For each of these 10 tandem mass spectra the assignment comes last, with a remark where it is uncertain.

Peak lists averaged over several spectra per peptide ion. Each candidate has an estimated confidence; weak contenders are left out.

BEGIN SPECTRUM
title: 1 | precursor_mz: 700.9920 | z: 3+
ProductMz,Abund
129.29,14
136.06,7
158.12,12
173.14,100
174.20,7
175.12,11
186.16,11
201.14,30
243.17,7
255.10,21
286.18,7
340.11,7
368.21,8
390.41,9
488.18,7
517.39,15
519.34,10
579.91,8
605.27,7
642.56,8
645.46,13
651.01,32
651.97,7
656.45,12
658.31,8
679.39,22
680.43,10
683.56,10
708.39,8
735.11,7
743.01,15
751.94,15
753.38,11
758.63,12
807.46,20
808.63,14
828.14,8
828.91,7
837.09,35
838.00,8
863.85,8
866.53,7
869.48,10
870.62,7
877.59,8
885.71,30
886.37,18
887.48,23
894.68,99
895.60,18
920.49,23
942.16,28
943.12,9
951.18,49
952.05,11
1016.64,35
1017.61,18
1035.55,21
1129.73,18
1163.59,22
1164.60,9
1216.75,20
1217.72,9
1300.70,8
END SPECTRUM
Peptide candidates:
* SLLN[+0.9840]GISDHQDIQC[+57.0215]ENTR	confident
Peaks accounted for: 173.14 = a2; 894.68 = y15(2+); 951.18 = y16(2+); 837.09 = y14(2+); 651.01 = y10(2+); 201.14 = b2; 942.16 = y16-H2O(2+); 920.49 = y7; 679.39 = y5; 1163.59 = y9; 1035.55 = y8; 807.46 = y6; 751.94 = y12(2+); 743.01 = y12-H2O(2+); 158.12 = y1-NH3; 175.12 = y1; 680.43 = y5 iso1; 519.34 = y4; 1164.60 = y9 iso1; 390.41 = y3; 708.39 = y11(2+); 1300.70 = y10; 828.14 = y14-H2O(2+); 286.18 = a3; 340.11 = y5(2+)

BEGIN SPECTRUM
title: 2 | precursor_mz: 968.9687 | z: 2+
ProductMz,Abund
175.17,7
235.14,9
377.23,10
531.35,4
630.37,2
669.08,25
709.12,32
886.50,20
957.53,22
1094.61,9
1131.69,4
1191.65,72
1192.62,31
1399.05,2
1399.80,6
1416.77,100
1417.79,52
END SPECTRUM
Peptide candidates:
* SYGNVPQPHAAVYYSQR	probable
Peaks accounted for: 1416.77 = y12; 1191.65 = y10; 1417.79 = y12 iso1; 709.12 = y12(2+); 1192.62 = y10 iso1; 957.53 = y8; 886.50 = y7; 1094.61 = y9; 175.17 = y1; 1399.80 = y12-NH3

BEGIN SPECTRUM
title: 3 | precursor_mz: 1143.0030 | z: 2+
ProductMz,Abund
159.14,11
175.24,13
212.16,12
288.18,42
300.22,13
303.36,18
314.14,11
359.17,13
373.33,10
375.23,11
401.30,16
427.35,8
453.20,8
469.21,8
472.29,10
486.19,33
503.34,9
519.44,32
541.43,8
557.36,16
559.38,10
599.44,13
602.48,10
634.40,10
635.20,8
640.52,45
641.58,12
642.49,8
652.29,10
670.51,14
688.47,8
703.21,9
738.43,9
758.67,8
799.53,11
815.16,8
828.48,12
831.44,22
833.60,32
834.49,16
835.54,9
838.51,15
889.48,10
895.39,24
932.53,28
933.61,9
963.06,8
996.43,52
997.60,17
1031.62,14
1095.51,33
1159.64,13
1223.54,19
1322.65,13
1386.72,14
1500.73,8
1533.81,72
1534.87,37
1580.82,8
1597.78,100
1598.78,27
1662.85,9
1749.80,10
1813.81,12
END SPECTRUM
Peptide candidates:
* TGEIASEPNYQVTGGM[+15.9949]DSEQR	confident
Peaks accounted for: 1597.78 = y14; 996.43 = y9; 288.18 = b3; 1095.51 = y10; 519.44 = y4; 1598.78 = y14 iso1; 895.39 = y8; 1223.54 = y11; 303.36 = y2; 997.60 = y9 iso1; 401.30 = b4; 838.51 = y7; 1386.72 = y12; 670.51 = b7-H2O; 175.24 = y1; 1813.81 = y16; 799.53 = y14(2+); 159.14 = b2; 472.29 = b5; 634.40 = y5; 559.38 = b6; 1749.80 = b17-NH3; 373.33 = a4; 688.47 = b7; 1580.82 = y14-NH3; 541.43 = b6-H2O; 1500.73 = y13

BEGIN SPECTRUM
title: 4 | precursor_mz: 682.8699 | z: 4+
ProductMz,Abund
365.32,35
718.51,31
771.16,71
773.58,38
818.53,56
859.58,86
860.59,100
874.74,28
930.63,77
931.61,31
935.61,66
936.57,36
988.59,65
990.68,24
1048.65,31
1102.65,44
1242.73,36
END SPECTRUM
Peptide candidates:
* RPPHVVMIPYPAQGHITPMLQFAK	possible
Peaks accounted for: 930.63 = b8; 935.61 = y8; 1242.73 = y11; 936.57 = y8 iso1; 365.32 = y3; 931.61 = b8 iso1; 1048.65 = y9

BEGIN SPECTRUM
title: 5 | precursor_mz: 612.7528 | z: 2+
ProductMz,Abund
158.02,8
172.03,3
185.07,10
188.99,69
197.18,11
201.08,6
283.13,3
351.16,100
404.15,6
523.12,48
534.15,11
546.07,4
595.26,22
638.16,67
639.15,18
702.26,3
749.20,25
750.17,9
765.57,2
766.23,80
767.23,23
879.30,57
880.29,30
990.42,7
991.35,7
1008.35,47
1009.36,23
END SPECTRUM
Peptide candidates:
* SEELQDC[+57.0215]MGR	confident
Peaks accounted for: 766.23 = y6; 188.99 = a2; 638.16 = y5; 879.30 = y7; 523.12 = y4; 1008.35 = y8; 880.29 = y7 iso1; 749.20 = y6-NH3; 1009.36 = y8 iso1; 767.23 = y6 iso1; 639.15 = y5 iso1; 750.17 = y6-NH3 iso1; 158.02 = y1-NH3; 991.35 = y8-NH3; 990.42 = y8-H2O; 702.26 = b6

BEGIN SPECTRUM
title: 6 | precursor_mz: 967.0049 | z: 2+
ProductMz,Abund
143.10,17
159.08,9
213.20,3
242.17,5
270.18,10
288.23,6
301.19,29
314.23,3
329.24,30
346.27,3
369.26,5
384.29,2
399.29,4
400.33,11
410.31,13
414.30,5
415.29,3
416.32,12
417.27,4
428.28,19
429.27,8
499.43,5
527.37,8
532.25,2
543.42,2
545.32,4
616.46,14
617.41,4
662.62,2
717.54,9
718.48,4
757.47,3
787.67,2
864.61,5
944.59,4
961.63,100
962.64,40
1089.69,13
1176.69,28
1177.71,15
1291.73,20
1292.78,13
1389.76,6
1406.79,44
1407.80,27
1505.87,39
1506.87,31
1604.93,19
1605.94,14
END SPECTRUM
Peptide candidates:
* SAGIVVDDSQPFTSIQLR	confident
Peaks accounted for: 961.63 = y8; 1406.79 = y12; 962.64 = y8 iso1; 1505.87 = y13; 1506.87 = y13 iso1; 329.24 = b4; 301.19 = a4; 1176.69 = y10; 1407.80 = y12 iso1; 1291.73 = y11; 428.28 = b5; 1604.93 = y14; 1177.71 = y10 iso1; 616.46 = y5; 1605.94 = y14 iso1; 1292.78 = y11 iso1; 410.31 = b5-H2O; 1089.69 = y9; 416.32 = y3; 400.33 = a5; 270.18 = y2-H2O; 717.54 = y6; 159.08 = b2; 527.37 = b6; 288.23 = y2; 1389.76 = y12-NH3; 864.61 = y7; 499.43 = a6; 617.41 = y5 iso1; 718.48 = y6 iso1; 417.27 = y3 iso1; 399.29 = y3-NH3; 545.32 = y9(2+); 757.47 = b8

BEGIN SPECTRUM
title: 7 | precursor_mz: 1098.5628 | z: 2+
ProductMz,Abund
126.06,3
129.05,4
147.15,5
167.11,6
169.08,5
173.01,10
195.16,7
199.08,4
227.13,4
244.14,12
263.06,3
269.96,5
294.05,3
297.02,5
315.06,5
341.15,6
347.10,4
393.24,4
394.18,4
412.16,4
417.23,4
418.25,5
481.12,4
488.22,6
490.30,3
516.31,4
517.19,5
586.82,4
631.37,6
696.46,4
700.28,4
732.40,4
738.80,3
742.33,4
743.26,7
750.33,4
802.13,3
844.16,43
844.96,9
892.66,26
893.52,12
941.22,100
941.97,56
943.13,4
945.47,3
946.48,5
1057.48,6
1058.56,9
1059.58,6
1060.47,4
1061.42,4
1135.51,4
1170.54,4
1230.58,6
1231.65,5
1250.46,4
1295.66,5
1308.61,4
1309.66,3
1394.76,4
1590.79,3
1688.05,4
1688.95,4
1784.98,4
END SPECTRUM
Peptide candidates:
* TAAAPPPPVVYADAGADN[+0.9840]VASLK	confident
Peaks accounted for: 941.22 = y19(2+); 844.16 = y17(2+); 892.66 = y18(2+); 244.14 = b3; 173.01 = b2; 315.06 = b4; 1295.66 = y13; 517.19 = y5; 946.48 = y10; 147.15 = y1; 297.02 = b4-H2O; 418.25 = y4; 1688.05 = y17; 129.05 = y1-H2O; 347.10 = y3; 394.18 = b5-H2O; 1394.76 = y14; 412.16 = b5; 1784.98 = y18; 1688.95 = y17 iso1; 1250.46 = b13; 1135.51 = b12; 1590.79 = y16

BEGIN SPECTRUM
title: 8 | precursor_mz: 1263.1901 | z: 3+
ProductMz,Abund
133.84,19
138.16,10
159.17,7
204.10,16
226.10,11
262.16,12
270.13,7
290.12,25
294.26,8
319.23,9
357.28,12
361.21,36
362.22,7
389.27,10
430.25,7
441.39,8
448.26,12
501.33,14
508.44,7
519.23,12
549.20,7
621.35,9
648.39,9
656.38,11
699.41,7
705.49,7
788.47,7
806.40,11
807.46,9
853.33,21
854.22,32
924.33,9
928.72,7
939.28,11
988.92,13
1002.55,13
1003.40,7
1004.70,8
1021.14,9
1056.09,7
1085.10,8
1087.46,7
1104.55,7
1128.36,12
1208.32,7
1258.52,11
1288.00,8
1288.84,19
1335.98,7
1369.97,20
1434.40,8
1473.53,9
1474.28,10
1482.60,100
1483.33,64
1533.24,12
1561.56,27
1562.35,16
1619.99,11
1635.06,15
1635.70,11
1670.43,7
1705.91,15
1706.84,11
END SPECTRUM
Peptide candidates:
* SAC[+57.0215]EAFGTPQYC[+57.0215]C[+57.0215]SGAYGN[+0.9840]PSTC[+57.0215]RPSTYSQFFK	confident
Peaks accounted for: 1482.60 = y25(2+); 1561.56 = y27(2+); 1369.97 = y23(2+); 1288.84 = y22(2+); 1705.91 = y14; 1635.06 = y28(2+); 501.33 = b5-H2O; 988.92 = y25(3+); 519.23 = b5; 1128.36 = y20(2+); 1533.24 = y26(2+); 448.26 = b4; 1706.84 = y14 iso1; 806.40 = b8-H2O or y21(3+); 939.28 = y16(2+); 656.38 = y5; 319.23 = b3; 1021.14 = y17(2+); 648.39 = b6-H2O; 1434.40 = y24(2+); 1085.10 = y19(2+); 441.39 = y3; 294.26 = y2; 430.25 = b4-H2O; 159.17 = b2; 705.49 = b7-H2O; 1087.46 = y9-NH3; 1104.55 = y9

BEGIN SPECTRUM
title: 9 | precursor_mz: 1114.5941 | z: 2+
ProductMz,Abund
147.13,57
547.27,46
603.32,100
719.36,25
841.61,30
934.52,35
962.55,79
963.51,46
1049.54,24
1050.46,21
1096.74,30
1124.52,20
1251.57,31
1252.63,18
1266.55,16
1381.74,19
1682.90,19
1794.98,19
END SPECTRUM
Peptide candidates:
* RLGYLPYVSTTEETAISSLK	probable
Peaks accounted for: 603.32 = b5; 962.55 = b8; 147.13 = y1; 547.27 = y5; 963.51 = b8 iso1; 934.52 = a8; 1251.57 = b11; 841.61 = b15(2+); 719.36 = y7; 1049.54 = b9; 1794.98 = b16; 1252.63 = b11 iso1; 1266.55 = y12

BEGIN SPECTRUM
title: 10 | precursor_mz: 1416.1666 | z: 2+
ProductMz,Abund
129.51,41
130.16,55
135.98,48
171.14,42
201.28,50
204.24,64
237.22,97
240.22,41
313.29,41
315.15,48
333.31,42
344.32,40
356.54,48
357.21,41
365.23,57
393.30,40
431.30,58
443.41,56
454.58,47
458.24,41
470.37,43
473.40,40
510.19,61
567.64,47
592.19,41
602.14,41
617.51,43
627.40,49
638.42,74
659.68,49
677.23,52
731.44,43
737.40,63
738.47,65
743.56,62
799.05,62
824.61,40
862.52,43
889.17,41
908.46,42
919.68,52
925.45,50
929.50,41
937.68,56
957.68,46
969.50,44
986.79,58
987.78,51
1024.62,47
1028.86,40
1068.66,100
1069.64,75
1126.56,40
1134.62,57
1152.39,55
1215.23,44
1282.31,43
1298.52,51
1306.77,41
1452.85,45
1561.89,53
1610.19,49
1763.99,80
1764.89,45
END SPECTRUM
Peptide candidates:
* VHQTGDVSLMPDVSVELVSNMMEEGK	probable
Peaks accounted for: 1068.66 = b10; 237.22 = b2; 1763.99 = y16; 1069.64 = b10 iso1; 638.42 = b6; 204.24 = y2; 737.40 = b7; 365.23 = b3; 937.68 = b9; 925.45 = y8; 1024.62 = y9; 1452.85 = y13; 1764.89 = y16 iso1; 333.31 = y3; 824.61 = b8

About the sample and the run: The biological source of the sample is Zea mays. Fragmentation by HCD. Fragments were measured at unit resolution, so match them within 0.5 m/z.